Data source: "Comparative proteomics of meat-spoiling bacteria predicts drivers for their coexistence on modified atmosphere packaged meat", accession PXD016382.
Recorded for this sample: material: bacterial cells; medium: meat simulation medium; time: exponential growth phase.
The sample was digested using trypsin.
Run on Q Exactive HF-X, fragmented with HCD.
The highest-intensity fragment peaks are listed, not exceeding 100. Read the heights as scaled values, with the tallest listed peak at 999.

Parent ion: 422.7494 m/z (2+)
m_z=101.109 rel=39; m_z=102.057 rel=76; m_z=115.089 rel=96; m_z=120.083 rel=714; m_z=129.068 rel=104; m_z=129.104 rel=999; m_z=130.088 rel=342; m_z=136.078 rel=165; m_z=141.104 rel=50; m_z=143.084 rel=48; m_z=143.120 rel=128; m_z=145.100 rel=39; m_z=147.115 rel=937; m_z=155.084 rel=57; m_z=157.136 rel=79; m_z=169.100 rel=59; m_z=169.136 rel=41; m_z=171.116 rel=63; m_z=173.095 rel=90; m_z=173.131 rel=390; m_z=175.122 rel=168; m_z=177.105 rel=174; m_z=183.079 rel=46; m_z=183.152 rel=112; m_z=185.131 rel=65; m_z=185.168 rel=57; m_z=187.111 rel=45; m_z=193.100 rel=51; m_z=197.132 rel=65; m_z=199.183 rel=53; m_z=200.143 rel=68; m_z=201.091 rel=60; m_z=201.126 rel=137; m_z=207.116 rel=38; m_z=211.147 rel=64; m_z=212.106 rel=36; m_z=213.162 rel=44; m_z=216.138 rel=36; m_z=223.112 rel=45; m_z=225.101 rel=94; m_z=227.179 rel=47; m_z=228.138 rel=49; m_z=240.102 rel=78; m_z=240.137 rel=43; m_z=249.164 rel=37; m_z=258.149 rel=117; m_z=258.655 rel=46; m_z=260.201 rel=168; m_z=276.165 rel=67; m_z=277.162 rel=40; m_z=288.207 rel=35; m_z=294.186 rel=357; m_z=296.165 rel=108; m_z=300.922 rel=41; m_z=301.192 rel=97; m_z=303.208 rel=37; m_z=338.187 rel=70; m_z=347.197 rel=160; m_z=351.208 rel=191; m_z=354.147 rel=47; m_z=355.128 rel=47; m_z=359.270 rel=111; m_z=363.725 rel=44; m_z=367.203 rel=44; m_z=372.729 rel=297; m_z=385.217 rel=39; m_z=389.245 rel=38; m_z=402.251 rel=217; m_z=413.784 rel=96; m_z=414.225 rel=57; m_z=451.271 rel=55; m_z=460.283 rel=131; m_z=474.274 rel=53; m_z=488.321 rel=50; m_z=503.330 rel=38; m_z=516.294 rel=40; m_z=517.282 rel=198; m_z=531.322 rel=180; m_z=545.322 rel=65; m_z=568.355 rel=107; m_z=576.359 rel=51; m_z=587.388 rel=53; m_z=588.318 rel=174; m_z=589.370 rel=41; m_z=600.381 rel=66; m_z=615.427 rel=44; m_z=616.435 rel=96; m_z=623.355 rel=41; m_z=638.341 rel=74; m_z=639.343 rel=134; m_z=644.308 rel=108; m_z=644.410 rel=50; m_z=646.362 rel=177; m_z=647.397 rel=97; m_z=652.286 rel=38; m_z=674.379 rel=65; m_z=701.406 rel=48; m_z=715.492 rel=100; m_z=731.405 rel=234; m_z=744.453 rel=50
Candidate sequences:
#1 EALAIAEK, fairly high
#2 IGEIEGVK, very low
Mods: none
Calculated monoisotopic mass: 843.4702 Da
Precursor error: +16.6 ppm
Bonds covered: 5 of 7
Peak identities (first sequence):
- y1-H2O, 129.104
- y1, 147.115
- y1-NH3, 130.088
- y5, 531.322
- y3, 347.197
- y4, 460.283
- y2-H2O, 258.149
- b3-H2O, 296.165
- a2, 173.095
- a1, 102.057
- b2, 201.091
- y6, 644.410
- b2-H2O, 183.079
- b4-H2O, 367.203
- imm. K, 101.109
- b4, 385.217
Probably mixed in: AASKPIIADGGIR/3 at m/z 423.59, with b2 143.084, y1 175.122, y2 288.207, y4 402.251, y5 517.282, b6 568.355, y6 588.318, y7 701.406